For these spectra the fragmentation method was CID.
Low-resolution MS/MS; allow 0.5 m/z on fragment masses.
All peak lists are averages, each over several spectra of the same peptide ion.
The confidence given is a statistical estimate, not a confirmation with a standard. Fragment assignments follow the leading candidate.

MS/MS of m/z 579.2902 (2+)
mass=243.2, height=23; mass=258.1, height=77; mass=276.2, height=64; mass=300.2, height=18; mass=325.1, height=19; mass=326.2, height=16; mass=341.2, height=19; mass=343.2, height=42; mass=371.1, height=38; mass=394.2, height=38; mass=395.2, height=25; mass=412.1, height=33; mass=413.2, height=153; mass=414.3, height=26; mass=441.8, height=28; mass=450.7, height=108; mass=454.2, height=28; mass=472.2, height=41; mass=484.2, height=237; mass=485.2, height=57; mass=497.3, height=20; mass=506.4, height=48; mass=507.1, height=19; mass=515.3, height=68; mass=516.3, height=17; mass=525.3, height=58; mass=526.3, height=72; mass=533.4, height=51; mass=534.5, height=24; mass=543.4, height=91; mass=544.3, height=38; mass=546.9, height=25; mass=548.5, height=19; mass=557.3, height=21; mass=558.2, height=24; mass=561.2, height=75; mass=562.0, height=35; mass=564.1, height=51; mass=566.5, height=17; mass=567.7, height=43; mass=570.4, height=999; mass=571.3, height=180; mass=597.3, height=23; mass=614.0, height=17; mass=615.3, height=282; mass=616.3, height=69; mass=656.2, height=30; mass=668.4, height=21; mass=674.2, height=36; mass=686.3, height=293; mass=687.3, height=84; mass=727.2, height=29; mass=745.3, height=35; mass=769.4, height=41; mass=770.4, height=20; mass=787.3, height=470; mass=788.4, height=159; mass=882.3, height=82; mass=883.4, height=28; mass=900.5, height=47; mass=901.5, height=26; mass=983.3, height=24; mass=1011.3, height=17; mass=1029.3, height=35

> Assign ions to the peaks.
mz,ion
276.2,y2
413.2,y3
484.2,y4
615.3,y5
686.3,y6
787.3,y7
394.2,y7++
900.5,y8
450.7,y8++
371.1,b4
472.2,b5
543.4,b6
745.3,b8
882.3,b9
597.3,y5-H2O
668.4,y6-H2O
769.4,y7-H2O
454.2,b5-H2O
525.3,b6-H2O
656.2,b7-H2O
343.2,a4
570.4,p-H2O++
414.3,y3 13C
485.2,y4 13C
544.3,b6 13C
616.3,y5 13C
687.3,y6 13C
788.4,y7 13C
901.5,y8 13C

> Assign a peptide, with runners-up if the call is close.
AGEITAMAHTR
Confidence in the match: firm
Competing matches: nothing close